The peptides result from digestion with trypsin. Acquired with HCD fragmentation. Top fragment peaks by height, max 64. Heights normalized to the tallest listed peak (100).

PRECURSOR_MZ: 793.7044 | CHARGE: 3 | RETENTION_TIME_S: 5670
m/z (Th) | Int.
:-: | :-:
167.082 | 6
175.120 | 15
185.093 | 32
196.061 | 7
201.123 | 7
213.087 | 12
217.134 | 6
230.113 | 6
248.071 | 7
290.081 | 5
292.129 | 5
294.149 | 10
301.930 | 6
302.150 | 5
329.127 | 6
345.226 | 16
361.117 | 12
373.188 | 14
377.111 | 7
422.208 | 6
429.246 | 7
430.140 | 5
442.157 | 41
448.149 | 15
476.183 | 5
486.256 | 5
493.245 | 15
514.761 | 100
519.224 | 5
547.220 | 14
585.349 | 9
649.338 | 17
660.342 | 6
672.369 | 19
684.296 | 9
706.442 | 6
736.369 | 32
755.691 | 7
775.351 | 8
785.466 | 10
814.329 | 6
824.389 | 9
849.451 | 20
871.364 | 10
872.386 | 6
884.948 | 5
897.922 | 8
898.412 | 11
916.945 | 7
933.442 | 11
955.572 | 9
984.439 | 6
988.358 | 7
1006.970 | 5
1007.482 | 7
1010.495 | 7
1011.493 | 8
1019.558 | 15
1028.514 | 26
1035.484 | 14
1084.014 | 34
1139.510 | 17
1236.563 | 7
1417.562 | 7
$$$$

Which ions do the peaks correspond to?
294.15: y2, 422.21: y3, 493.25: y4, 649.34: y6, 736.37: y7, 849.45: y8, 1019.56: y10, 916.95: y18 2+, 476.18: b4, 547.22: b5, 1417.56: b14, 429.25: y4-CH4SO, 672.37: y7-CH4SO, 884.95: y18-CH4SO 2+, 329.13: b3-H2O, 519.22: a5, 361.12: internal C[+57.0215]EA, 373.19: internal PFQ, 377.11: internal SC[+57.0215]E, 442.16: internal PGDGD, 448.15: internal SC[+57.0215]EA

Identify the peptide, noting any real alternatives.
VSC[+57.0215]EAPGDGDPFQGLLSGVAQM[+15.9949]K (0.99)

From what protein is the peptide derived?
EKC/KEOPS complex subunit GON7 (GON7, Q9BXV9), residues 19 to 41.

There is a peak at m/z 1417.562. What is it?
It is b14 at m/z 1417.562: the first 14 residues (VSCEAPGDGDPFQG), charge 1+.

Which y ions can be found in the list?
y2, y3, y4, y6, y7, y8, y10 and y18.

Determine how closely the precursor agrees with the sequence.
The calculated value is m/z 793.7034, and the resulting error is +1.3 ppm.